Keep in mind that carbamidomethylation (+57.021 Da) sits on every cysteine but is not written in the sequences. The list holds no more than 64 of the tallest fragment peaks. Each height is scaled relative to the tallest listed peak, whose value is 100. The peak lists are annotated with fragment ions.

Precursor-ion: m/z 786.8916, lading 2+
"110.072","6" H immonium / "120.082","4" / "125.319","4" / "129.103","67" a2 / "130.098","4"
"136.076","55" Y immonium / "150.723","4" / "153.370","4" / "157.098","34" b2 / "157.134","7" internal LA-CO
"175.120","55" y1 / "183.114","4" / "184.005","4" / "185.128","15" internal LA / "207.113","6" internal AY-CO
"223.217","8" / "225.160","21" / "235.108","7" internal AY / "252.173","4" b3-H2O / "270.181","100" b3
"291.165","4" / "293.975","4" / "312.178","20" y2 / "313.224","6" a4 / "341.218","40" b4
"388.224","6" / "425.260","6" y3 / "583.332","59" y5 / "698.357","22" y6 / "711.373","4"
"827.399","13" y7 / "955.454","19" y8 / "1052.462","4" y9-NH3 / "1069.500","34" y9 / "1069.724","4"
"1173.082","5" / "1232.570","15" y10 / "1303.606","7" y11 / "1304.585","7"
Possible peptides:
#1 GVLAYNQEDGTLHR (0.99)
Modifications: none
Formula: C67H105N21O23
Calculated mass: 1571.7692 Da
Error: -0.4 ppm
Share of listed intensity explained: 87%
Backbone bonds with an ion: 11 of 13
Organism: Sordaria macrospora
Observed mass: 1571.769 Da
Stretches of unproven order: G1-V2, G10-T11

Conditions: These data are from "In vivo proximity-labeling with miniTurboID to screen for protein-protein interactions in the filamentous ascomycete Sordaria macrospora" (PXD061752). The sample analysed here came from Sordaria macrospora. Digestion was done with trypsin. Instrument: Q Exactive HF. These are deconvoluted peaks, so an ion of higher charge, the precursor included, can appear at its 1+ m/z.